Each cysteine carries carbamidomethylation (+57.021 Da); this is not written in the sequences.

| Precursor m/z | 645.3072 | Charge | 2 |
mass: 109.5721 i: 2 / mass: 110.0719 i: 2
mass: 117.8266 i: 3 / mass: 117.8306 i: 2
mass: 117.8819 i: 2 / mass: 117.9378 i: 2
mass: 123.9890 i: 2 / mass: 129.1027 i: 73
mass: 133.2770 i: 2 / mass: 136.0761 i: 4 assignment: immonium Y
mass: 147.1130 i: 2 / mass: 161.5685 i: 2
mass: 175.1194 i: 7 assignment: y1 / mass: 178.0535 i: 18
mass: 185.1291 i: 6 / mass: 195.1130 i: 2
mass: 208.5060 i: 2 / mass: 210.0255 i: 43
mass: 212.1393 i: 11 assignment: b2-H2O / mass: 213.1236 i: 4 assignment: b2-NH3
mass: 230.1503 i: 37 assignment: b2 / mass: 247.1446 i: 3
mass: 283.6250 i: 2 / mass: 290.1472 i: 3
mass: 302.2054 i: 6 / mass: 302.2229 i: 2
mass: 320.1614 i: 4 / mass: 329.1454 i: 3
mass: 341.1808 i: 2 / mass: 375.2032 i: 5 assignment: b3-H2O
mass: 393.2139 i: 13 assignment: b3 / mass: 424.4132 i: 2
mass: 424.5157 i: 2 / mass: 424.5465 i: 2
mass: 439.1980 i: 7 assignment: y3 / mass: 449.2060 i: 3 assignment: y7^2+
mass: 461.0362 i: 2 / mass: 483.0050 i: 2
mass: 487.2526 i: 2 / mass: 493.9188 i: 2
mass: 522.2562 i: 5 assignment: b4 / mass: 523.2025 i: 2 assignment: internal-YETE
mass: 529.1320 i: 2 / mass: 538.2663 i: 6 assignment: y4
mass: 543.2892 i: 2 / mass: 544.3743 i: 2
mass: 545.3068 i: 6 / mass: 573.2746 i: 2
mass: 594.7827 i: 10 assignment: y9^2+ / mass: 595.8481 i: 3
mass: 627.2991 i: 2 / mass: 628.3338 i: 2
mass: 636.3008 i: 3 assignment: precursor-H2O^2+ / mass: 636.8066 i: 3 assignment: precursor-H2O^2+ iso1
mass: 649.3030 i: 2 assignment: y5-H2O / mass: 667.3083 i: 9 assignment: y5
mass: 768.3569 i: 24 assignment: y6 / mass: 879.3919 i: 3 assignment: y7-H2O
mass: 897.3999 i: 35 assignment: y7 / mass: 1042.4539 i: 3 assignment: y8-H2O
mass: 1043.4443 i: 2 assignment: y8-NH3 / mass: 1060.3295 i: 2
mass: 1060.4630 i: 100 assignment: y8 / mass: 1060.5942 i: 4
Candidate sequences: {"TKYETEVTM(+31.99)R": 0.90}
PTMs: dioxidation on M9
Elemental formula: C53H88N14O21S
Calculated monoisotopic mass: 1288.5969 Da
Precursor error: +2.3 ppm
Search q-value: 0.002
Neutral mass: 1288.600 Da
Residues the ladder does not order: T8-M9

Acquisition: The sample originates from Homo sapiens. Digest: trypsin. Spectra were acquired by HCD fragmentation.